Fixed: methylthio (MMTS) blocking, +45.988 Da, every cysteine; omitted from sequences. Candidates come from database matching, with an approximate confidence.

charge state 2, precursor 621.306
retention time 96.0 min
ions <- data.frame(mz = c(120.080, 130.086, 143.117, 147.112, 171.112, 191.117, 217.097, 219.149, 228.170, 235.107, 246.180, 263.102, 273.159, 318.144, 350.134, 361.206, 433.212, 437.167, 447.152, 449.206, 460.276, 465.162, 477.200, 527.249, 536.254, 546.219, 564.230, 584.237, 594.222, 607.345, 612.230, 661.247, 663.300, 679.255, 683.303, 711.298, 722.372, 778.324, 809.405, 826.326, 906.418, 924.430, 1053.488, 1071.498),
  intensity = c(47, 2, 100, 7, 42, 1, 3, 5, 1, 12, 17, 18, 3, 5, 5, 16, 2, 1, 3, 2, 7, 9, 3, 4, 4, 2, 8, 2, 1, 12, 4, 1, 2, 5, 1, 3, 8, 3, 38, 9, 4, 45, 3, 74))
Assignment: AVFDSDFVDVK (99%)
Modified residues: none | Explained intensity: 88% | Bond coverage: 9 of 10 | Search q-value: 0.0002 | From protein: thioredoxin-dependent peroxiredoxin (HPBE_LOCUS24496, A0A183GP77) | Position in protein: 17-27 | Residues the ladder does not order: A1-V2
Explained peaks:
ion	m/z
immonium F	120.080
y1-17	130.086
a2	143.117
y1	147.112
b2	171.112
y2-18	228.170
int(FD-28)	235.107
y2	246.180
int(FD)	263.102
int(FDS)	350.134
y3	361.206
b4	433.212
int(VFDS)	449.206
y4	460.276
int(FDSD)	465.162
int(DFVD)	477.200
y9-18^2+	527.249
y9^2+	536.254
y5	607.345
y6	722.372
y7	809.405
y8-18	906.418
y8	924.430
y9-18	1053.488
y9	1071.498

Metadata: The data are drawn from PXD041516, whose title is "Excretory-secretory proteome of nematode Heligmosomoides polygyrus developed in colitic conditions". The sample is from Heligmosomoides polygyrus bakeri. Experimental condition: material: excretory-secretory products; time: L4 stage (6 days post infection). Proteins were cut into peptides with trypsin. MS used: LTQ Orbitrap Elite.